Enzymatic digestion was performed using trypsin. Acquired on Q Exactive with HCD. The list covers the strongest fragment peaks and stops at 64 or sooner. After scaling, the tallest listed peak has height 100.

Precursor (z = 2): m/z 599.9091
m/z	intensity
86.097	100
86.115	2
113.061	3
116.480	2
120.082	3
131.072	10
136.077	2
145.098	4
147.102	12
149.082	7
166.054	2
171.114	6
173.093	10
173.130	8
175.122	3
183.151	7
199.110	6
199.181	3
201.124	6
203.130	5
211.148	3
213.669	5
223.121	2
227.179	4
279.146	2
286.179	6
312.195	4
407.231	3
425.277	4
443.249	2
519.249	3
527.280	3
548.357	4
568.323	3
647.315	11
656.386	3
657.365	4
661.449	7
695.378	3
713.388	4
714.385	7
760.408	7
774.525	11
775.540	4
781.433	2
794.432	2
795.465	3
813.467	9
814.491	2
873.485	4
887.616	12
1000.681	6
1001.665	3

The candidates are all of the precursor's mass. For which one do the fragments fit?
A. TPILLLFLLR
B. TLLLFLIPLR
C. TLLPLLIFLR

A = TPILLLFLLR.

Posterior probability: 0.99
Ions assigned: 86.097: imm L/I; 887.616: y7; 774.525: y6; 661.449: y5; 183.151: internal PI-28; 199.110: b2; 1000.681: y8; 171.114: a2; 312.195: b3; 425.277: b4; 227.179: internal IL; 548.357: y4; 120.082: imm F; 199.181: internal IL-28; 211.148: internal PI; 175.122: y1